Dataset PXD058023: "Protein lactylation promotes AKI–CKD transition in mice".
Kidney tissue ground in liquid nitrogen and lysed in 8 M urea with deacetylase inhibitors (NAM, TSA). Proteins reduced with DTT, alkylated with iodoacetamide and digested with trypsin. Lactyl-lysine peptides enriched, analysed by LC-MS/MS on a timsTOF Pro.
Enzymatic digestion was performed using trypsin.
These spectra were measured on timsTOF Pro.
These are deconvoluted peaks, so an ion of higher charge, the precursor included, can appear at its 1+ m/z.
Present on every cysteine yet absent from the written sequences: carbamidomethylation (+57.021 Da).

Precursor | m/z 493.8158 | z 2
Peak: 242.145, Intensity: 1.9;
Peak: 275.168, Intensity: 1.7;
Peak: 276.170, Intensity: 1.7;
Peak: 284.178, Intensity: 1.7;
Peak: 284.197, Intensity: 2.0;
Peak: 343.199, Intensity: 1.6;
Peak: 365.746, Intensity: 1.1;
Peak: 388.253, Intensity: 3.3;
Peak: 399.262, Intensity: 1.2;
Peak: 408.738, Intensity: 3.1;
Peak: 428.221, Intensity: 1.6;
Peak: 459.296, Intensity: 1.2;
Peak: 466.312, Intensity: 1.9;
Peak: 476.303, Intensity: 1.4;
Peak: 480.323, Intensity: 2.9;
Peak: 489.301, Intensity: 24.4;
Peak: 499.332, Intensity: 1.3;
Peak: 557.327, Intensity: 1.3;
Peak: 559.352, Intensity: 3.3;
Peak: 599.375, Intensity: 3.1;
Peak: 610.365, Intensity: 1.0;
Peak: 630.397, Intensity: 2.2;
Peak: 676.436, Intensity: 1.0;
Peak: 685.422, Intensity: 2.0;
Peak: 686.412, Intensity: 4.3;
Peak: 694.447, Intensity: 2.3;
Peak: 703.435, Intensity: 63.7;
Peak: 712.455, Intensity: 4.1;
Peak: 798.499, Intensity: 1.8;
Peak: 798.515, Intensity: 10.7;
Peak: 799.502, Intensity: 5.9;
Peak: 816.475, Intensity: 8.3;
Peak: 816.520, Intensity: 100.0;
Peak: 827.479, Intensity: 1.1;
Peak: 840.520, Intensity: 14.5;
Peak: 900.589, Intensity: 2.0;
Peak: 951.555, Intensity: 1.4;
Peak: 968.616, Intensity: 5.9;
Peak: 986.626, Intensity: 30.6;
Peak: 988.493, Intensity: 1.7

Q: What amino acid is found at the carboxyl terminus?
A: That is lysine (K).

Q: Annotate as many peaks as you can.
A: 275.17: y2, 388.25: y3, 489.30: y4, 703.44: y5, 816.52: y6, 284.20: b3, 599.38: b5, 712.46: b6, 840.52: b7, 685.42: y5-H2O, 686.41: y5-NH3, 798.52: y6-H2O, 799.50: y6-NH3, 480.32: b4-H2O, 694.45: b6-H2O, 986.63: precursor, 343.20: int TLQ, 557.33: int K(+86.04)TLQ

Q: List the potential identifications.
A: {"GLLK(+86.04)TLQK": 0.90}

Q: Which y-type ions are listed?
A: y2, y3, y4, y5 and y6.

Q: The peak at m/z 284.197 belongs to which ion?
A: m/z 284.197: b3, the first 3 residues (GLL), charge 1+.

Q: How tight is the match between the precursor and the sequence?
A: That is an error of -0.1 ppm, since the calculated m/z is 493.8159.

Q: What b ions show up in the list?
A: b3, b5, b6 and b7.